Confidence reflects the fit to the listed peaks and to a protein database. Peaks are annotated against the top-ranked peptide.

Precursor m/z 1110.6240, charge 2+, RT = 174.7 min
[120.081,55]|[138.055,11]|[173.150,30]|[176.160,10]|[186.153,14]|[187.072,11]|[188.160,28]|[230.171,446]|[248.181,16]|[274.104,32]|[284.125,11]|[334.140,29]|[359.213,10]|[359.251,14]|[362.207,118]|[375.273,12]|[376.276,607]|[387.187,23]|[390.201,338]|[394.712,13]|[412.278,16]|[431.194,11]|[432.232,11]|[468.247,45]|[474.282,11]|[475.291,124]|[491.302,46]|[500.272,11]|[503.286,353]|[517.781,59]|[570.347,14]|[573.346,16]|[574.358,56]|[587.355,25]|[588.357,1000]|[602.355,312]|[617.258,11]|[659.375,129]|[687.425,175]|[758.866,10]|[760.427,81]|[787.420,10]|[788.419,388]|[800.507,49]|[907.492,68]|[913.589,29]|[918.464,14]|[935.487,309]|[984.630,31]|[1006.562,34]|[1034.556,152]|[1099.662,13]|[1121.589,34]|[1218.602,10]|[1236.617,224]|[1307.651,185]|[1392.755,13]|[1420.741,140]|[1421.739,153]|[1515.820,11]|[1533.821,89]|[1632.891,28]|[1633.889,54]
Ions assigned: y1 +K(tmt) 376.276; y2 +D 491.302; y3 +P 588.357; y4 +V 687.425; y5 +L 800.507; y6 +L 913.589; y7 +A 984.630; y8 +D 1099.662; b1 +(tmt)-C(cam) 390.201; b2 +L 503.286; b3 +V 602.355; b4 +G 659.375; b5 +E 788.419; b6 +F 935.487; b7 +V 1034.556; b8 +S 1121.589; b9 +D 1236.617; b10 +A 1307.651; b11 +L 1420.741; b12 +L 1533.821; b13 +V 1632.891; y1-17 359.251; y2-17 474.282; y3-18 570.347; b9-18 1218.602; b12-18 1515.820; a1 362.207; a2 475.291; a3 574.358; a5 760.427; a6 907.492; a7 1006.562; int. GE 187.072; int. SDA 274.104; int. GEF 334.140; int. SDAL 387.187; imm. F 120.081; whole tag 230.171; b11 13C 1421.739
Top hit: (tmt)-C(cam)LVGEFVSDALLVPDK(tmt) (99%)
Chemical formula: C95[13C]8H168N20[15N]2O29S
Precursor error: +2.6 ppm
Protein's organism: Homo sapiens
Residues whose order the peaks leave open: none

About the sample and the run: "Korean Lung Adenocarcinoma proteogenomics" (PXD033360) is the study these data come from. Sample: Homo sapiens. Conditions of this sample: material: lung tissue; clinical group: never-smoker lung adenocarcinoma without EGFR or ALK alteration; extract: tryptic peptides, high-pH reversed-phase fraction, global proteome; fraction: 3. Proteolysis was carried out with trypsin. Instrument and fragmentation method: Q Exactive, HCD.